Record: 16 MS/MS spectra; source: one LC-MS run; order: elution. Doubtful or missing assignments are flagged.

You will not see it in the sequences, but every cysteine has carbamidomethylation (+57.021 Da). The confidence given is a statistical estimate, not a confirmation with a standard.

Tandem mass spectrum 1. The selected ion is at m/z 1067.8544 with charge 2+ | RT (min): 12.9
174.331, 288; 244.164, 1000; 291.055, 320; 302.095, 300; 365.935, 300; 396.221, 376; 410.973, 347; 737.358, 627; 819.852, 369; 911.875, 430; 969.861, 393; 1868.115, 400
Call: AMGDEESGDS[+79.9663]DGS[+79.9663]PKTS[+79.9663]PK, probability 35% or AMGDEES[+79.9663]GDSDGS[+79.9663]PKTS[+79.9663]PK, probability 10%
Peak identities (best match):
| m/z | ion |
|---|---|
| 244.164 | y2 |
| 737.358 | y6 |

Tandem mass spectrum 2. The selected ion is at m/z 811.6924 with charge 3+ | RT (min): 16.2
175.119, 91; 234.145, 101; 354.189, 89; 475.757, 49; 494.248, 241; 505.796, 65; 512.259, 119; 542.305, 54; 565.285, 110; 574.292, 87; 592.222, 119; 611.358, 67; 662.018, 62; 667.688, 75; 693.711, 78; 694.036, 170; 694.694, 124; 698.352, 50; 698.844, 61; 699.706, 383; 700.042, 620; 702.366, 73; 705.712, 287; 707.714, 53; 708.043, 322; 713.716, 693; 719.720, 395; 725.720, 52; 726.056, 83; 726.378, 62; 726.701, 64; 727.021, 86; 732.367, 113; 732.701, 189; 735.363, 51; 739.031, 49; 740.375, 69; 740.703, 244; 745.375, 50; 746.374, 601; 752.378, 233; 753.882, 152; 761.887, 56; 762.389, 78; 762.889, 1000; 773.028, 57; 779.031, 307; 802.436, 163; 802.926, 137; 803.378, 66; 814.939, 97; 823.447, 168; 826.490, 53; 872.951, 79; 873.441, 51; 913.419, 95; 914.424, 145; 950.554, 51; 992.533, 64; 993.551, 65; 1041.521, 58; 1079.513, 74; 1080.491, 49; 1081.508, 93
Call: RGAS[+79.9663]AS[+79.9663]PQGRQS[+79.9663]PSPSTRPIR, probability 75% or RGAS[+79.9663]AS[+79.9663]PQGRQSPS[+79.9663]PSTRPIR, probability 5%
Peak identities (best match):
| m/z | ion |
|---|---|
| 175.119 | y1 |
| 826.490 | y7 |
| 505.796 | y9²⁺ |
| 993.551 | y9-NH3 |
| 823.447 | y15-H3PO4²⁺ |
| 354.189 | b4-H3PO4 |
| 592.222 | b6-H3PO4 |
| 779.031 | p-H3PO4³⁺ |

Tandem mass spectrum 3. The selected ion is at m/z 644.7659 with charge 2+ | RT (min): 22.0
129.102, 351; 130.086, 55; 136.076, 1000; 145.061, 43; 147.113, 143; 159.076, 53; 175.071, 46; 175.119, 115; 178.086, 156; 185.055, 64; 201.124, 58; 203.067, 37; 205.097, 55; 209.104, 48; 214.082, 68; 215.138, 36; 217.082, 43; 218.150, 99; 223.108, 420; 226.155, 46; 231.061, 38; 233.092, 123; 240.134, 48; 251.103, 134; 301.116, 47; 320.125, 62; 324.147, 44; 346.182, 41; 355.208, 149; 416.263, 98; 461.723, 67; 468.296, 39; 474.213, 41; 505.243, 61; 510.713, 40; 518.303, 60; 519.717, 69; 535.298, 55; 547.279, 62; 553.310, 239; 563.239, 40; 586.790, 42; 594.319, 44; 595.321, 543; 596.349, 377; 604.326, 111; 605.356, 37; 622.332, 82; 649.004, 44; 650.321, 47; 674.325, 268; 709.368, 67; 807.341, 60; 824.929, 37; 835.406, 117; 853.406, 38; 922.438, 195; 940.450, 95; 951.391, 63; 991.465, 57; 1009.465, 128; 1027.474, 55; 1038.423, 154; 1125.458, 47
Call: YSSGSSS[+79.9663]PTHAK, probability 90% or YSSGSS[+79.9663]SPTHAK, probability 10%
PTMs: phosphorylation on S7
Elemental formula: C50H78N15O23P
Calculated monoisotopic mass: 1287.5133 Da
Peak identities (best match):
| m/z | ion |
|---|---|
| 147.113 | y1 |
| 218.150 | y2 |
| 355.208 | y3 |
| 553.310 | y5 |
| 807.341 | y7 |
| 951.391 | y9 |
| 1038.423 | y10 |
| 519.717 | y10²⁺ |
| 1125.458 | y11 |
| 563.239 | y11²⁺ |
| 251.103 | b2 |
| 129.102 | y1-H2O |
| 130.086 | y1-NH3 |
| 201.124 | y2-NH3 |
| 535.298 | y5-H2O |
| 622.332 | y6-H3PO4 |
| 709.368 | y7-H3PO4 |
| 940.450 | y10-H3PO4 |
| 510.713 | y10-H2O²⁺ |
| 1027.474 | y11-H3PO4 |
| 233.092 | b2-H2O |
| 320.125 | b3-H2O |
| 223.108 | a2 |
| 145.061 | internal-SG |
| 175.071 | internal-SS |
| 209.104 | internal-HA |
| 136.076 | immonium Y |

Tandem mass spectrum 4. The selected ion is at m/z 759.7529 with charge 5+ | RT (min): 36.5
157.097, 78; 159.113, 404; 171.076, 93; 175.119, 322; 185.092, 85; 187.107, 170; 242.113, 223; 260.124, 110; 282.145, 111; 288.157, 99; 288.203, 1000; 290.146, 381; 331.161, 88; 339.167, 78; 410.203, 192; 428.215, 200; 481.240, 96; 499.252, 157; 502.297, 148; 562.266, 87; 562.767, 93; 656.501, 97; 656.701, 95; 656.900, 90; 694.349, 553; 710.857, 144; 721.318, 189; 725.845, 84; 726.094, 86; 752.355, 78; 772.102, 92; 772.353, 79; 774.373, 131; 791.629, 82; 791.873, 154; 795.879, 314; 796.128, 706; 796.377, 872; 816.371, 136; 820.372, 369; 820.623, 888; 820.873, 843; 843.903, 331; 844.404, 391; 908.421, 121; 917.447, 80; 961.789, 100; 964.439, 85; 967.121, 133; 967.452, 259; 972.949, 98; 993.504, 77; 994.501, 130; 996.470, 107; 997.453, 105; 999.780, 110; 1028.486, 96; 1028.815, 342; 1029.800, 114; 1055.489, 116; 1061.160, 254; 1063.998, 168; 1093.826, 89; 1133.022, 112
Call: SVTSAAPPSPATTHQHSLEEPS[+79.9663]N[+0.9840]GIRESAPSGKDDR, probability 75% or SVTSAAPPS[+79.9663]PATTHQHSLEEPSNGIRESAPSGKDDR as its M+1 isotope, probability 5%
Peak identities (best match):
| m/z | ion |
|---|---|
| 175.119 | y1 |
| 290.146 | y2 |
| 339.167 | y6²⁺ |
| 774.373 | y7 |
| 694.349 | y13²⁺ |
| 999.780 | y27³⁺ |
| 187.107 | b2 |
| 288.157 | b3 |
| 1063.998 | y20-H3PO4²⁺ |
| 428.215 | b5-H2O |
| 499.252 | b6-H2O |
| 159.113 | a2 |
| 242.113 | internal-PSG |
| 260.124 | internal-TSA |
| 282.145 | internal-PPS |
| 331.161 | internal-TSAA |

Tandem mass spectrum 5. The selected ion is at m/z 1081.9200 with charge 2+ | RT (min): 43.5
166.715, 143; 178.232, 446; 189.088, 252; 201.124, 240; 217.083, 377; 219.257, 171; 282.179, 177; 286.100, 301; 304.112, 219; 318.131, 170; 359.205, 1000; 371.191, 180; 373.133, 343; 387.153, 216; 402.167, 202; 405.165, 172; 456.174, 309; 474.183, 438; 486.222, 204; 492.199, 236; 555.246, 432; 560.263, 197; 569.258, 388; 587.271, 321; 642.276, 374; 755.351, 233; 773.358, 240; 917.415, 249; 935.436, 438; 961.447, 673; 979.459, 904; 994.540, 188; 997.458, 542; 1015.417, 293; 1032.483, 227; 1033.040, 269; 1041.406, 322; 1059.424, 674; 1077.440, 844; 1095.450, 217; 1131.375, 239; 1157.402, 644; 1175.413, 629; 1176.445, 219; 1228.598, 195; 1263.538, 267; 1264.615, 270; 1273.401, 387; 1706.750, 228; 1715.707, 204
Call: TSSESIVSVPAS[+79.9663]S[+79.9663]TSGS[+79.9663]PSR, probability 30% or TSSESIVSVPASS[+79.9663]T[+79.9663]SGS[+79.9663]PSR, probability 20% or TSSESIVSVPAS[+79.9663]ST[+79.9663]SGS[+79.9663]PSR, probability 20% or TSSESIVSVPAS[+79.9663]S[+79.9663]TS[+79.9663]GSPSR, probability 5%
Peak identities (best match):
| m/z | ion |
|---|---|
| 359.205 | y3 |
| 1273.401 | y11 |
| 189.088 | b2 |
| 405.165 | b4 |
| 492.199 | b5 |
| 1175.413 | y11-H3PO4 |
| 387.153 | b4-H2O |
| 474.183 | b5-H2O |
| 587.271 | b6-H2O |

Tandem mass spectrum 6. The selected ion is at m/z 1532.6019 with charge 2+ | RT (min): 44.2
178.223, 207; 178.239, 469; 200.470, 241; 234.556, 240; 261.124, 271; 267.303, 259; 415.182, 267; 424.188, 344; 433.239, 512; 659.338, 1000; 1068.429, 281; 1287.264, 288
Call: LGEDPYYTENGGGQGYSS[+79.9663]GPGAS[+79.9663]PETQGK as its M+1 isotope, probability 15% or LGEDPYYTENGGGQGYS[+79.9663]SGPGAS[+79.9663]PETQGK as its M+1 isotope, probability 15% or LGEDPYYT[+79.9663]ENGGGQGYSSGPGAS[+79.9663]PETQGK as its M+1 isotope, probability 5% or LGEDPYYTENGGGQGY[+79.9663]SSGPGAS[+79.9663]PETQGK as its M+1 isotope, probability 5%
Peak identities (best match):
| m/z | ion |
|---|---|
| 433.239 | y4 |
| 659.338 | y6 |
| 415.182 | b4 |
| 261.124 | internal-PY |
| 424.188 | internal-PYY |

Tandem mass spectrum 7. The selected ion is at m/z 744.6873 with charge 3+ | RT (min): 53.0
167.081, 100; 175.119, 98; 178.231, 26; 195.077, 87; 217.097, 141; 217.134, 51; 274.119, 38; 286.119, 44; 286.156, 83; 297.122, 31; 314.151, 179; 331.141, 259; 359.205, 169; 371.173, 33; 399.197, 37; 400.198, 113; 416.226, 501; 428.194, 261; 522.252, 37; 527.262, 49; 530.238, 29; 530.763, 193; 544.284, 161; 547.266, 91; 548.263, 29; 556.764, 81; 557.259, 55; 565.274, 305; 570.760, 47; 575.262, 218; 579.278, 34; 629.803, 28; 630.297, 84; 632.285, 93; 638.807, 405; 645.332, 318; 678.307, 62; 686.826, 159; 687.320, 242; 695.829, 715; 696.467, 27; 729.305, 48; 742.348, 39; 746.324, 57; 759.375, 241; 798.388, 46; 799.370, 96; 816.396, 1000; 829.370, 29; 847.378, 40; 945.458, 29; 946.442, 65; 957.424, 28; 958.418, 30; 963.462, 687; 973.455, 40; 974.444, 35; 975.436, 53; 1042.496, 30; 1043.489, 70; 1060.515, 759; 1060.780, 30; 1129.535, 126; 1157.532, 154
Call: NSAQLFSKQS[+79.9663]PCASAKPSSR as its M+1 isotope, probability 30%
Peak identities:
| m/z | ion |
|---|---|
| 175.119 | y1 |
| 963.462 | y9 |
| 1060.515 | y10 |
| 530.763 | y10²⁺ |
| 742.348 | y13²⁺ |
| 829.370 | b15²⁺ |
| 945.458 | y9-H2O |
| 946.442 | y9-NH3 |
| 1042.496 | y10-H2O |
| 1043.489 | y10-NH3 |
| 522.252 | y10-NH3²⁺ |
| 1129.535 | y11-H3PO4 |
| 565.274 | y11-H3PO4²⁺ |

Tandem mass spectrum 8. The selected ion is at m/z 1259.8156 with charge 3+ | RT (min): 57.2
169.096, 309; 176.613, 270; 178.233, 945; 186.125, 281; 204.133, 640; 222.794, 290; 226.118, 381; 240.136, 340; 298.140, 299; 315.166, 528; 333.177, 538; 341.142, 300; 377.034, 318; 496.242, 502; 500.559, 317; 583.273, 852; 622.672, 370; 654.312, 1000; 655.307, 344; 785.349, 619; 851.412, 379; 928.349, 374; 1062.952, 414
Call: VTDCGSPEDSGPQDEPSYCNSEDS[+79.9663]GQLMASYEGK as its M+1 isotope, probability 20% or VTDCGS[+79.9663]PEDSGPQDEPSYCNSEDSGQLMASYEGK as its M+1 isotope, probability 15% or VTDCGSPEDSGPQDEPSYCNS[+79.9663]EDSGQLMASYEGK as its M+1 isotope, probability 10%
Peak identities (best match):
| m/z | ion |
|---|---|
| 204.133 | y2 |
| 333.177 | y3 |
| 496.242 | y4 |
| 583.273 | y5 |
| 654.312 | y6 |
| 785.349 | y7 |
| 928.349 | y16²⁺ |
| 186.125 | y2-H2O |
| 315.166 | y3-H2O |
| 298.140 | b3-H2O |
| 226.118 | internal-PQ |

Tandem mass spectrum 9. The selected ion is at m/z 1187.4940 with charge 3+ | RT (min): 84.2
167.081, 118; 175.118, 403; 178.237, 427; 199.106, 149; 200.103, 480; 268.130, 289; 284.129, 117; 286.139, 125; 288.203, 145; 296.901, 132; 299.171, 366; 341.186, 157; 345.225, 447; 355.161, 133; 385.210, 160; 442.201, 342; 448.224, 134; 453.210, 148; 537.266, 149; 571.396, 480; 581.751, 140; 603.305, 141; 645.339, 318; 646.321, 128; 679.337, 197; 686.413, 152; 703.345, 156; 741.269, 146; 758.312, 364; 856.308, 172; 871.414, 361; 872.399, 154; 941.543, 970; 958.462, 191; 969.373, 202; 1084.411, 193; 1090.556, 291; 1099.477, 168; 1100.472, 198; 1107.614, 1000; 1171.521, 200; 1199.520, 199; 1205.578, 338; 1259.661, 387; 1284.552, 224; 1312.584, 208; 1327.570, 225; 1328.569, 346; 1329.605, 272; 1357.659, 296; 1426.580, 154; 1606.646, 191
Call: RDT[+79.9663]SSNDINGGVEPT[+79.9663]PSTVST[+79.9663]PS[+79.9663]PSADLLGLR, probability 20% or RDTS[+79.9663]SNDINGGVEPT[+79.9663]PS[+79.9663]TVSTPS[+79.9663]PSADLLGLR, probability 15% or RDT[+79.9663]SSNDINGGVEPT[+79.9663]PSTVS[+79.9663]TPS[+79.9663]PSADLLGLR, probability 10% or RDTSS[+79.9663]NDINGGVEPT[+79.9663]PS[+79.9663]TVSTPS[+79.9663]PSADLLGLR, probability 10%
Peak identities (best match):
| m/z | ion |
|---|---|
| 175.118 | y1 |
| 288.203 | y2 |
| 345.225 | y3 |
| 571.396 | y5 |
| 686.413 | y6 |
| 941.543 | y9 |
| 1205.578 | y11 |
| 603.305 | y11²⁺ |
| 741.269 | b6 |
| 969.373 | b8 |
| 1107.614 | y11-H3PO4 |
| 872.399 | y16-NH3²⁺ |
| 442.201 | b4-H3PO4 |
| 758.312 | b7-H3PO4 |
| 1099.477 | b11-H3PO4 |
| 1327.570 | b13-H3PO4 |
| 268.130 | internal-GVE-H2O |
| 286.139 | internal-GVE |
| 385.210 | internal-PSTV |
| 1100.472 | b11-H3PO4 M+1 |
| 1328.569 | b13-H3PO4 M+1 |

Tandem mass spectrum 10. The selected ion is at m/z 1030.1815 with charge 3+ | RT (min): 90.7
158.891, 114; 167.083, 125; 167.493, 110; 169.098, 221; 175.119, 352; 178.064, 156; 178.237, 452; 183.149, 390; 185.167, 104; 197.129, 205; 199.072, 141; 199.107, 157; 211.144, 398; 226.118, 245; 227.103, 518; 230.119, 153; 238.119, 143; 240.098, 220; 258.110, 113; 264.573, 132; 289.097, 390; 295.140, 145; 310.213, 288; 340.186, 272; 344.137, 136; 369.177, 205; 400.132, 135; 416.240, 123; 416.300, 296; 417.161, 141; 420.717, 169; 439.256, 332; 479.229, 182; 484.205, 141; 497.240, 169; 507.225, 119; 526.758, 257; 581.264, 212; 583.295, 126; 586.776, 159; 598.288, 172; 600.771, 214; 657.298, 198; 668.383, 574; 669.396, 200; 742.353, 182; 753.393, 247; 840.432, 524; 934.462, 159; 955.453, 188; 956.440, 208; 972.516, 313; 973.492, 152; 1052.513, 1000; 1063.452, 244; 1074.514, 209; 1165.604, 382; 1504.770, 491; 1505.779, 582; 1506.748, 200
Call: IPNANVSGSHRGSVQELS[+79.9663]TIQIRCVER as its M+1 isotope, probability 15% or IPNANVSGSHRGS[+79.9663]VQELSTIQIRCVER as its M+1 isotope, probability 10% or IPNANVSGS[+79.9663]HRGSVQELSTIQIRCVER as its M+1 isotope, probability 10% or IPNANVSGSHRGSVQELST[+79.9663]IQIRCVER as its M+1 isotope, probability 10%
Peak identities (best match):
| m/z | ion |
|---|---|
| 175.119 | y1 |
| 211.144 | b2 |
| 753.393 | b8 |
| 840.432 | b9 |
| 1504.770 | b15 |
| 183.149 | a2 |
| 1505.779 | b15 M+1 |

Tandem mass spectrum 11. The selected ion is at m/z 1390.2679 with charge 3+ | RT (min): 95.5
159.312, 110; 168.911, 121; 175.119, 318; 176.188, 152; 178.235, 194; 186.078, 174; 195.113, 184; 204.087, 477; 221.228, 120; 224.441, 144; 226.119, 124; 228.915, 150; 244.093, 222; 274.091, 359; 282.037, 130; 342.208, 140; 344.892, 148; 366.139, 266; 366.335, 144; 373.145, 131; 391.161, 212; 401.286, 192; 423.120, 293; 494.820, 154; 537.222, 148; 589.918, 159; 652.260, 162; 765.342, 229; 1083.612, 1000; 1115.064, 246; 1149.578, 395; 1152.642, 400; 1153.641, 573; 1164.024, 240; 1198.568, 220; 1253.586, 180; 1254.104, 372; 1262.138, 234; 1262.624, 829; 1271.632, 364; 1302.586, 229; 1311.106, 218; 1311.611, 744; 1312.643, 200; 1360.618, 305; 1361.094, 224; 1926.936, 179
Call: SSSFQDLYCMMVPES[+79.9663]PTSDYTEGPKS[+79.9663]PSQQEILLR as its M+1 isotope, probability 55% or SSSFQDLYCMMVPESPTS[+79.9663]DYTEGPKS[+79.9663]PSQQEILLR as its M+1 isotope, probability 10% or SSSFQDLYCMMVPESPTSDYT[+79.9663]EGPKS[+79.9663]PSQQEILLR as its M+1 isotope, probability 10% or SSSFQDLYCMMVPESPT[+79.9663]SDYTEGPKS[+79.9663]PSQQEILLR as its M+1 isotope, probability 5%
Peak identities (best match):
| m/z | ion |
|---|---|
| 175.119 | y1 |
| 401.286 | y3 |
| 1083.612 | y9 |
| 537.222 | b5 |
| 652.260 | b6 |
| 765.342 | b7 |
| 1152.642 | y10-H3PO4 |
| 1311.106 | y23-H3PO4²⁺ |
| 244.093 | b3-H2O |
| 391.161 | b4-H2O |
| 423.120 | internal-CMM |
| 1153.641 | y10-H3PO4 M+1 |
| 1311.611 | y23-H3PO4²⁺ M+1 |

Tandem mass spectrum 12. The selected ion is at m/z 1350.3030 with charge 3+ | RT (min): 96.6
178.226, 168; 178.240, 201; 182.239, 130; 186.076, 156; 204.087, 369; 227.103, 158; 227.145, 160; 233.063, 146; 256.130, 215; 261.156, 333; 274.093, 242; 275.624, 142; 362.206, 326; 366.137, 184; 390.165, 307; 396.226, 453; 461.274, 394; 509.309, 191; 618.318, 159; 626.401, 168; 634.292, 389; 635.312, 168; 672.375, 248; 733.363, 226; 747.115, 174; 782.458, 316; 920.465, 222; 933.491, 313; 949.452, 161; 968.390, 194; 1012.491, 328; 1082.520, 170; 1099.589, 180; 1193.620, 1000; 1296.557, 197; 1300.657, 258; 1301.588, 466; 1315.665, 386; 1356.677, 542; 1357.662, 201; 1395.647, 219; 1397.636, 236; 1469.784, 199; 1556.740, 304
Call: TTLS[+79.9663]RLQSTEFS[+79.9663]PSGSEAGSPGLQIYPYEMLVVTNK as its M+1 isotope, probability 15% or TT[+79.9663]LSRLQSTEFS[+79.9663]PSGSEAGSPGLQIYPYEMLVVTNK as its M+1 isotope, probability 10% or TTLS[+79.9663]RLQSTEFSPSGSEAGS[+79.9663]PGLQIYPYEMLVVTNK as its M+1 isotope, probability 10% or T[+79.9663]TLSRLQSTEFS[+79.9663]PSGSEAGSPGLQIYPYEMLVVTNK as its M+1 isotope, probability 10%
Peak identities (best match):
| m/z | ion |
|---|---|
| 261.156 | y2 |
| 362.206 | y3 |
| 461.274 | y4 |
| 933.491 | y8 |
| 1193.620 | y10 |
| 1356.677 | y11 |
| 1469.784 | y12 |
| 782.458 | b7-H3PO4 |
| 949.452 | b8-H2O |
| 1099.589 | b10-H3PO4 |
| 390.165 | internal-PYE |
| 396.226 | internal-PGLQ |
| 509.309 | internal-PGLQI |
| 634.292 | internal-PYEML |
| 672.375 | internal-PGLQIY |
| 733.363 | internal-PYEMLV |

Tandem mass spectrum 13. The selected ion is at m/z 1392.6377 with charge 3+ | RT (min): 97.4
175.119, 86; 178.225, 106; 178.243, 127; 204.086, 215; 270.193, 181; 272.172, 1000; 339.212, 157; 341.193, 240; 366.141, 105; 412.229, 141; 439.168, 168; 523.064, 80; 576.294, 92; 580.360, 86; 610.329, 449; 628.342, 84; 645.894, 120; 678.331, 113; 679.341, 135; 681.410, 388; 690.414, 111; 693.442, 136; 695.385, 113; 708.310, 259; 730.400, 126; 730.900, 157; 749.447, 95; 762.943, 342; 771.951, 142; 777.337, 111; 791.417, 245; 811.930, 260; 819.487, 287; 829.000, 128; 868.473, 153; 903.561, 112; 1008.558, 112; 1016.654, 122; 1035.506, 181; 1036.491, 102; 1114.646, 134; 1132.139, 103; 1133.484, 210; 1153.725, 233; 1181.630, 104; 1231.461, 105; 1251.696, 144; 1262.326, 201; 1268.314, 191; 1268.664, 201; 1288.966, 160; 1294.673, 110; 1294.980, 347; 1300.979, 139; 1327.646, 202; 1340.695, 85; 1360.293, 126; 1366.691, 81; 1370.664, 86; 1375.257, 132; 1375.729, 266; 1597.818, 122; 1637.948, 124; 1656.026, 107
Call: RLS[+79.9663]LQLPILHHAYLPSIGGVDASCVS[+79.9663]PCVS[+79.9663]PTAS[+79.9663]PR, probability 85% or RLS[+79.9663]LQLPILHHAYLPSIGGVDAS[+79.9663]CVSPCVS[+79.9663]PTAS[+79.9663]PR, probability 15%
PTMs: phosphorylation on S3, phosphorylation on S26, phosphorylation on S30 and phosphorylation on S34
Elemental formula: C169H279N49O62P4S2
Calculated monoisotopic mass: 4174.8577 Da
Peak identities (best match):
| m/z | ion |
|---|---|
| 175.119 | y1 |
| 272.172 | y2 |
| 439.168 | y3 |
| 708.310 | y6 |
| 1231.461 | y10 |
| 270.193 | b2 |
| 678.331 | b5 |
| 791.417 | b6 |
| 1114.646 | b9 |
| 1251.696 | b10 |
| 730.400 | b12²⁺ |
| 811.930 | b13²⁺ |
| 868.473 | b14²⁺ |
| 341.193 | y3-H3PO4 |
| 412.229 | y4-H3PO4 |
| 610.329 | y6-H3PO4 |
| 777.337 | y7-H3PO4 |
| 1133.484 | y10-H3PO4 |
| 339.212 | b3-H3PO4 |
| 580.360 | b5-H3PO4 |
| 693.442 | b6-H3PO4 |
| 1016.654 | b9-H3PO4 |
| 1153.725 | b10-H3PO4 |
| 645.894 | b11-H3PO4²⁺ |
| 681.410 | b12-H3PO4²⁺ |
| 762.943 | b13-H3PO4²⁺ |
| 1637.948 | b14-H3PO4 |
| 819.487 | b14-H3PO4²⁺ |
| 1008.558 | b17-NH3²⁺ |
| 1132.139 | b21-H3PO4²⁺ |
| 730.900 | b12²⁺ M+1 |

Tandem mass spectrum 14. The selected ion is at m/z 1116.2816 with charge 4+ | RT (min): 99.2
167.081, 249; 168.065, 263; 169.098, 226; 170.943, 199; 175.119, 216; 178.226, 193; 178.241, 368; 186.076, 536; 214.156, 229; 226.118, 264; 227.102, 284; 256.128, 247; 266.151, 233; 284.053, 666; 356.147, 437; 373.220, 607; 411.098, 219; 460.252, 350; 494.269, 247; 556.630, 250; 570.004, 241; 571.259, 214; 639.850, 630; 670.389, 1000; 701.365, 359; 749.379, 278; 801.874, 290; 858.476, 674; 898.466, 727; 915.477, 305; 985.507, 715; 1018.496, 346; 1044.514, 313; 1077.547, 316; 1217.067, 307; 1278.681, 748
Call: QLTACPELPHNVQEILGLAQPEEPSS[+79.9663]PS[+79.9663]PPVSPMPLSPTR as its M+1 isotope, probability 20% or QLTACPELPHNVQEILGLAQPEEPS[+79.9663]S[+79.9663]PSPPVSPMPLSPTR as its M+1 isotope, probability 10% or QLT[+79.9663]ACPELPHNVQEILGLAQPEEPSS[+79.9663]PSPPVSPMPLSPTR as its M+1 isotope, probability 10% or QLTACPELPHNVQEILGLAQPEEPS[+79.9663]SPS[+79.9663]PPVSPMPLSPTR as its M+1 isotope, probability 5%
Peak identities (best match):
| m/z | ion |
|---|---|
| 175.119 | y1 |
| 373.220 | y3 |
| 460.252 | y4 |
| 670.389 | y6 |
| 985.507 | y9 |
| 1278.681 | y12 |
| 639.850 | y12²⁺ |
| 214.156 | a2 |
| 356.147 | internal-PEE |

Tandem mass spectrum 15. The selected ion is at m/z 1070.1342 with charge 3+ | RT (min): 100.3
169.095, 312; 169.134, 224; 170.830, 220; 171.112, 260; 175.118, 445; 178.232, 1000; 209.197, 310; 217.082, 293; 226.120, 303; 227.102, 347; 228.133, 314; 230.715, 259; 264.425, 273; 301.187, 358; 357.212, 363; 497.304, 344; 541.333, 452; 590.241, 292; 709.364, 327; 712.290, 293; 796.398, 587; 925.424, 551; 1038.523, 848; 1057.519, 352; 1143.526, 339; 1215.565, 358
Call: TALALAITDS[+79.9663]ELS[+79.9663]DEEAS[+79.9663]ILESGGFSVSR, probability 30% or TALALAIT[+79.9663]DSELS[+79.9663]DEEAS[+79.9663]ILESGGFSVSR, probability 25% or TALALAIT[+79.9663]DS[+79.9663]ELSDEEAS[+79.9663]ILESGGFSVSR, probability 20% or TALALAIT[+79.9663]DS[+79.9663]ELS[+79.9663]DEEASILESGGFSVSR, probability 10%
Peak identities (best match):
| m/z | ion |
|---|---|
| 175.118 | y1 |
| 709.364 | y7 |
| 796.398 | y8 |
| 925.424 | y9 |
| 1038.523 | y10 |
| 357.212 | b4 |
| 541.333 | b6 |

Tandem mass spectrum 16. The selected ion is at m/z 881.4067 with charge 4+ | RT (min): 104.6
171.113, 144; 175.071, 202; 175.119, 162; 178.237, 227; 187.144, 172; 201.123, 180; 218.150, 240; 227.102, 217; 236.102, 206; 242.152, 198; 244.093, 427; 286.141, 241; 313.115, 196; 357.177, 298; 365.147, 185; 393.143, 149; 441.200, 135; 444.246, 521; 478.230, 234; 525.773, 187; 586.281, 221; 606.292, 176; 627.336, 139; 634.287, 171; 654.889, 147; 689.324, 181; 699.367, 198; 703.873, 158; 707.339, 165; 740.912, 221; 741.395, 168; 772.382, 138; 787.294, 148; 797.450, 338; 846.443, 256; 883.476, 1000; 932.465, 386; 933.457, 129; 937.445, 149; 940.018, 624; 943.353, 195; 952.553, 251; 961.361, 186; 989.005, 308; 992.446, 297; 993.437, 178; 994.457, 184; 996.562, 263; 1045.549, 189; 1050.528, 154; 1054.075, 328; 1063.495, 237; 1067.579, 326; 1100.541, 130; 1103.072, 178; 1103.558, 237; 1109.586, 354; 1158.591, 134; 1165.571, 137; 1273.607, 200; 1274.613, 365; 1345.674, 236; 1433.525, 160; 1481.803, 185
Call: SSS[+79.9663]S[+79.9663]PELQTLQDILGDLGDKIDIGRLS[+79.9663]PEAK, probability 30% or SSSS[+79.9663]PELQT[+79.9663]LQDILGDLGDKIDIGRLS[+79.9663]PEAK, probability 20% or SSS[+79.9663]SPELQT[+79.9663]LQDILGDLGDKIDIGRLS[+79.9663]PEAK, probability 15% or SS[+79.9663]SS[+79.9663]PELQTLQDILGDLGDKIDIGRLS[+79.9663]PEAK, probability 5%
Peak identities (best match):
| m/z | ion |
|---|---|
| 218.150 | y2 |
| 444.246 | y4 |
| 937.445 | y8 |
| 1050.528 | y9 |
| 525.773 | y9²⁺ |
| 1165.571 | y10 |
| 703.873 | y12²⁺ |
| 846.443 | y15²⁺ |
| 932.465 | y17²⁺ |
| 989.005 | y18²⁺ |
| 1045.549 | y19²⁺ |
| 1103.072 | y20²⁺ |
| 175.071 | b2 |
| 1433.525 | b12 |
| 201.123 | y2-NH3 |
| 952.553 | y9-H3PO4 |
| 1067.579 | y10-H3PO4 |
| 654.889 | y12-H3PO4²⁺ |
| 740.912 | y14-H3PO4²⁺ |
| 797.450 | y15-H3PO4²⁺ |
| 883.476 | y17-H3PO4²⁺ |
| 940.018 | y18-H3PO4²⁺ |
| 996.562 | y19-H3PO4²⁺ |
| 1054.075 | y20-H3PO4²⁺ |
| 1158.591 | y21-NH3²⁺ |
| 244.093 | b3-H3PO4 |
| 171.113 | internal-LG |
| 227.102 | internal-PE |
| 242.152 | internal-LQ |
| 286.141 | internal-LGD |
| 357.177 | internal-LQD |

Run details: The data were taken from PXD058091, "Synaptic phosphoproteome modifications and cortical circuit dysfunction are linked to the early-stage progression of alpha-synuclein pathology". The origin of the sample is Mus musculus. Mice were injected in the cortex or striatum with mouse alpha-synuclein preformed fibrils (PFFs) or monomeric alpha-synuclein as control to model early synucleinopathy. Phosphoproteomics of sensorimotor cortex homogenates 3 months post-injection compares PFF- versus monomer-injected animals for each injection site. Cortex homogenized in ammonium bicarbonate with inhibitors, acetone precipitated, reduced/alkylated (iodoethanol), barocycler trypsin digestion, C18 desalting, PolyMAC phosphopeptide enrichment; nanoLC C18 160-min gradient, Orbitrap Fusion Lumos DDA HCD. Experimental condition: strain: C57; material: sensorimotor cortex homogenate; treatment: monomeric alpha-synuclein (control); time: 3 months post-injection; extract: phosphopeptide enrichment (PolyMAC). The digesting enzyme was trypsin. Precursors were fragmented using HCD; instrument: Orbitrap Fusion Lumos.